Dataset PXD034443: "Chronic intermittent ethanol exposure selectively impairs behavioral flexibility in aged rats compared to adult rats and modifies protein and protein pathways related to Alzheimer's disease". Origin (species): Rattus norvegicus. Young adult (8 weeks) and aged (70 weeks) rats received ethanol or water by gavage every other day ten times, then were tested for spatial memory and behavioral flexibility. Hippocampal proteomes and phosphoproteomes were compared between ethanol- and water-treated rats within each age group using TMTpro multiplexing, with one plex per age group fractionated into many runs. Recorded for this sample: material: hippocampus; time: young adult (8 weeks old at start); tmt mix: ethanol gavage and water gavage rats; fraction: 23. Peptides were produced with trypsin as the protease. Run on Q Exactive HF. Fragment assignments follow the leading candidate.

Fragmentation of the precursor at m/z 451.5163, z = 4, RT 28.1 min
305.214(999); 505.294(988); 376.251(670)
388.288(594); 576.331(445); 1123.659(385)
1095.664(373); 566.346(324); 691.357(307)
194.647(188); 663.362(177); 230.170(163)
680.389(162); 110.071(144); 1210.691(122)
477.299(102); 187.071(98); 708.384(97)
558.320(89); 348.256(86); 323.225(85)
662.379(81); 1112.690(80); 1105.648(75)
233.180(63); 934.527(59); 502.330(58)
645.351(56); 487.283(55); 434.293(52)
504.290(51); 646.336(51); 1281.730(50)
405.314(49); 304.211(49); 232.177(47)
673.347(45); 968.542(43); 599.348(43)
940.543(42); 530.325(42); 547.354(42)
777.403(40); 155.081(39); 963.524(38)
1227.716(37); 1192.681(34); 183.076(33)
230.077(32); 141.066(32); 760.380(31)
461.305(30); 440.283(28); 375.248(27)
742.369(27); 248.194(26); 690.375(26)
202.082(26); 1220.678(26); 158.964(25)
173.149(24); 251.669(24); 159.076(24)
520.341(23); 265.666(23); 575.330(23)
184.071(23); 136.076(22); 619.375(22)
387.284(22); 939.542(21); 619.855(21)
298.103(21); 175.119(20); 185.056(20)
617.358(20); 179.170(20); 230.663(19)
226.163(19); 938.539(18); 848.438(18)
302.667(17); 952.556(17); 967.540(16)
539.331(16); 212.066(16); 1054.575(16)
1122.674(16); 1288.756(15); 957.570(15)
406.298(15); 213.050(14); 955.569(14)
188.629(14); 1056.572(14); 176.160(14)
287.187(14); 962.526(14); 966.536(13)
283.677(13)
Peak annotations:
mz,ion
226.163,y1++ +K[TMTpro]
566.346,y2+ +D
283.677,y2++
680.389,y3+ +N
1112.690,y4+ +K[TMTpro]
1227.716,y5+ +D
376.251,b1+ +[TMTpro]-A
505.294,b2+ +E
576.331,b3+ +A
691.357,b4+ +D
1123.659,b5+ +K[TMTpro]
434.293,y1-NH3+
662.379,y3-H2O+
663.362,y3-NH3+
1095.664,y4-NH3+
1210.691,y5-NH3+
1281.730,y6-NH3+
487.283,b2-H2O+
558.320,b3-H2O+
673.347,b4-H2O+
1105.648,b5-H2O+
1220.678,b6-NH3+
348.256,a1+
477.299,a2+
159.076,internal-AD-CO
187.071,internal-AD
202.082,internal-ND-CO
230.077,internal-ND
547.354,internal-K[TMTpro]N
619.375,internal-ADK[TMTpro]
777.403,internal-DK[TMTpro]ND
305.214,whole tag
Best hit: [TMTpro]-AEADK[TMTpro]NDK[TMTpro]
Confidence in the match: 99%
Alternative assignments: nothing close
Modified residues: a TMTpro tag on the N-terminus, a TMTpro tag on K5 and a TMTpro tag on K8 | Theoretical neutral mass: 1802.0356 Da | Mass error: +0.3 ppm | Share of listed intensity explained: 67% | Backbone bonds with an ion: 7 of 7 | Observed mass: 1802.036 Da | Order not shown by the fragments: none